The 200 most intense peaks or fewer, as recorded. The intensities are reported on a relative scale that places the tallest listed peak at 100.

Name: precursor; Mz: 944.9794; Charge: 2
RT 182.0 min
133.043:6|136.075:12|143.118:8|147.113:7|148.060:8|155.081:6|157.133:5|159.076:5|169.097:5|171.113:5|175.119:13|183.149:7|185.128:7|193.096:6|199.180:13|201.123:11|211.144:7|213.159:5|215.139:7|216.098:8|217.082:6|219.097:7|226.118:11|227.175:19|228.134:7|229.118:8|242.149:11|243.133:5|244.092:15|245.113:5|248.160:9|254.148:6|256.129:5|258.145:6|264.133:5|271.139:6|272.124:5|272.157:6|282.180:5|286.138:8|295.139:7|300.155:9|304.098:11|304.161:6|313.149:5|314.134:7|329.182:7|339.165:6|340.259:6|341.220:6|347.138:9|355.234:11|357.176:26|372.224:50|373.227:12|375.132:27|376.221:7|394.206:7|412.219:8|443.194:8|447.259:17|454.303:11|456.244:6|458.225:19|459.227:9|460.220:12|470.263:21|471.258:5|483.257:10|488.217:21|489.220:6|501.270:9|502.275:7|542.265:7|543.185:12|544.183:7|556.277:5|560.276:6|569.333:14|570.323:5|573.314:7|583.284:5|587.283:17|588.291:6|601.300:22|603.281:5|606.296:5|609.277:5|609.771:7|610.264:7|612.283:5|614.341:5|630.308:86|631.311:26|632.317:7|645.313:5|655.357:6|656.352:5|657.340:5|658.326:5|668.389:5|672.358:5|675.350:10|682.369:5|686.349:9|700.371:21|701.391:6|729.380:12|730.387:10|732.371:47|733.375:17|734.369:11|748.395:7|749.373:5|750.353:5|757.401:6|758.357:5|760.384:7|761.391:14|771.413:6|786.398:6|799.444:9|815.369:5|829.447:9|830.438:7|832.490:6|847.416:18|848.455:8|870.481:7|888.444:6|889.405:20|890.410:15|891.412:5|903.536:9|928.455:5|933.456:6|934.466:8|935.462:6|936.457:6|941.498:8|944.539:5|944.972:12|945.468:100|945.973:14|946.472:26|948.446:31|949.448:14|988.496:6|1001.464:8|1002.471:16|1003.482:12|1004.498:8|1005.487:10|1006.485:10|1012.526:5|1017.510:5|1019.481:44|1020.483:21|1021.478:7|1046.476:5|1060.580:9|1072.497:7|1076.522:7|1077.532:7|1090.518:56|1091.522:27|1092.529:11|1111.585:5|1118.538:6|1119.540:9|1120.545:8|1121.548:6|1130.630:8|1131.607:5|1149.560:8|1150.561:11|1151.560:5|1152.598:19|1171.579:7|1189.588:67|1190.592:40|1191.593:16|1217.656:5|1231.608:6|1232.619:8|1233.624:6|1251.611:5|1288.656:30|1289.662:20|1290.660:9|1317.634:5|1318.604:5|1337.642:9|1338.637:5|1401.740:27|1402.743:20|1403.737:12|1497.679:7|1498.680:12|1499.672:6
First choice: MDGAILVVAATDGAMPQTK, 99%
PTMs: none; Molecular formula: C80H137N21O27S2; Theoretical neutral mass: 1887.9434 Da; Error: +0.4 ppm; Share of listed intensity explained: 36%; Backbone bonds with an ion: 13 of 18; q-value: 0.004; Cleavage: one end was not made by the enzyme; Order not fixed by the main ion series: M1-G3, T11-D12, A14-P16
Assignments: 147.113 [y1+]; 242.149 [int(GAI)]; 244.092 [int(DGA)]; 248.160 [y2+]; 304.098 [b3+]; 341.220 [int(VVAA)]; 347.138 [a4+]; 355.234 [int(GAIL)]; 357.176 [int(DGAI)]; 375.132 [b4+]; 376.221 [y3+]; 456.244 [y4-NH3+]; 460.220 [a5+]; 488.217 [b5+]; 489.220 [b5+ M+1]; 587.283 [y5-NH3+]; 588.291 [y5-NH3+ M+1]; 601.300 [b6+]; 657.340 [y6-H2O+]; 658.326 [y6-NH3+]; 675.350 [y6+]; 700.371 [b7+]; 732.371 [y7+]; 733.375 [y7+ M+1]; 799.444 [b8+]; 870.481 [b9+]; 944.972 [prec++]; 948.446 [y9+]; 949.448 [y9+ M+1]; 1001.464 [y10-H2O+]; 1019.481 [y10+]; 1020.483 [y10+ M+1]; 1021.478 [y10+ M+2]; 1090.518 [y11+]; 1091.522 [y11+ M+1]; 1092.529 [y11+ M+2]; 1171.579 [y12-H2O+]; 1189.588 [y12+]; 1190.592 [y12+ M+1]; 1191.593 [y12+ M+2]; 1288.656 [y13+]; 1289.662 [y13+ M+1]; 1290.660 [y13+ M+2]; 1401.740 [y14+]; 1402.743 [y14+ M+1]; 1403.737 [y14+ M+2]

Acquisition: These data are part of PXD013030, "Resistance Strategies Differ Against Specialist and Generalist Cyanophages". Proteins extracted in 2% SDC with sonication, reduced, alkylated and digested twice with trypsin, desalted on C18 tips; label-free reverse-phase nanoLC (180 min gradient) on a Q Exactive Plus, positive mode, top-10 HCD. Sample conditions: organism: Synechococcus; treatment: cyanophage infection. The sample was digested using trypsin. Which fragmentation method? HCD.